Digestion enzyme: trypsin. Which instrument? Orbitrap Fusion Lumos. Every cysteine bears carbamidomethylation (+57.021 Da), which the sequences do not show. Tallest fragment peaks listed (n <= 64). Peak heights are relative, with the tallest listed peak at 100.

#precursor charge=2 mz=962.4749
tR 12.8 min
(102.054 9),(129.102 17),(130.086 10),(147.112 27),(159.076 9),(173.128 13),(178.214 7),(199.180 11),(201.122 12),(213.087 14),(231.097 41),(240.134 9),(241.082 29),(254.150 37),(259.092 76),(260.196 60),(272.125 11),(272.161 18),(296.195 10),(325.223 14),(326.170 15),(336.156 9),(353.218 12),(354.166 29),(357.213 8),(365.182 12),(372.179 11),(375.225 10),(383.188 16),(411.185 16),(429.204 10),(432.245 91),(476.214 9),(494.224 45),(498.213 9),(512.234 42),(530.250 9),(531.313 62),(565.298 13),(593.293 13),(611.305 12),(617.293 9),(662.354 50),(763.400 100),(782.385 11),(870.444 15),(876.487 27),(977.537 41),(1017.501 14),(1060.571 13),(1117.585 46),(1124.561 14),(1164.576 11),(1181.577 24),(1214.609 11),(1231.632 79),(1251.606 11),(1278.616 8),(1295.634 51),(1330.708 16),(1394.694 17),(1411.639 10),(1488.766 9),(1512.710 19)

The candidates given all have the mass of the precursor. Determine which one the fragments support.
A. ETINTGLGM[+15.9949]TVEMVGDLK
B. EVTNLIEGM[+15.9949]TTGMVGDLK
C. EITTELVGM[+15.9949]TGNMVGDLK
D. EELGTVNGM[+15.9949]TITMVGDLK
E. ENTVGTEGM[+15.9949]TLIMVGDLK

It's D: EELGTVNGM[+15.9949]TITMVGDLK. Match counts for b and y ions: 7 for A, 6 for B, 6 for C, 17 for D and 6 for E.

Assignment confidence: confident
Assigned peaks:
147.112 → y1 +K
260.196 → y2 +L
375.225 → y3 +D
432.245 → y4 +G
531.313 → y5 +V
662.354 → y6 +M
763.400 → y7 +T
876.487 → y8 +I
977.537 → y9 +T
1124.561 → y10 +M[+15.9949]
1181.577 → y11 +G
1295.634 → y12 +N
1394.694 → y13 +V
259.092 → b2 +EE
372.179 → b3 +L
429.204 → b4 +G
530.250 → b5 +T
129.102 → y1-H2O
130.086 → y1-NH3
357.213 → y3-H2O
1060.571 → y10-CH4SO
1117.585 → y11-CH4SO
1164.576 → y11-NH3
1231.632 → y12-CH4SO
1278.616 → y12-NH3
1330.708 → y13-CH4SO
1488.766 → y15-CH4SO
241.082 → b2-H2O
354.166 → b3-H2O
411.185 → b4-H2O
512.234 → b5-H2O
611.305 → b6-H2O
102.054 → a1
231.097 → a2
159.076 → int(GT)
173.128 → int(TV-CO)
201.122 → int(TV)
254.150 → int(LGT-H2O)
272.125 → int(VGD)
272.161 → int(LGT)